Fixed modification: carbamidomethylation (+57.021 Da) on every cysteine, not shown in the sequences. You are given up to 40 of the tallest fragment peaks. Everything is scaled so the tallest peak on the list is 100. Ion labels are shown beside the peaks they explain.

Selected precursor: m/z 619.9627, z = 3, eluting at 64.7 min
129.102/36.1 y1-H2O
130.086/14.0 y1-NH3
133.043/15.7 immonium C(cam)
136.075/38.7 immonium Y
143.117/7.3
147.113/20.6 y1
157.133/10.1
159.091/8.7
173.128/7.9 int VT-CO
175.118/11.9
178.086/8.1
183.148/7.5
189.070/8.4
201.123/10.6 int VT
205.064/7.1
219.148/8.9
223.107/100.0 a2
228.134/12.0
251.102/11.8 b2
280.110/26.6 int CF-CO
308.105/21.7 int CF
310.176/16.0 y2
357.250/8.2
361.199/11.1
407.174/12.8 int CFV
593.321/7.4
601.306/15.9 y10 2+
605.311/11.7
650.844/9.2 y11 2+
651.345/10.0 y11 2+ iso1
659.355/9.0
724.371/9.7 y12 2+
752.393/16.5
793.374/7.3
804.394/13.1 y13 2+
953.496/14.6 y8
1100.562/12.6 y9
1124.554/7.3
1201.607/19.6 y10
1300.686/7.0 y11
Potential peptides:
- SYCFVTFDSKDVVYK	almost certain, 99%
PTMs: only the fixed ones; Elemental formula: C86H124N18O26S; Calculated monoisotopic mass: 1856.8655 Da; Backbone bonds with an ion: 8 of 14; Measured neutral mass: 1856.866 Da; Order not fixed by the main ion series: S1-Y2, D8-V13

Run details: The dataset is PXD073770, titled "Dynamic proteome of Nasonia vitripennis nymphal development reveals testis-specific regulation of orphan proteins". Sample source (organism): Nasonia vitripennis. Enzyme: trypsin. The spectra were recorded on Q Exactive HF.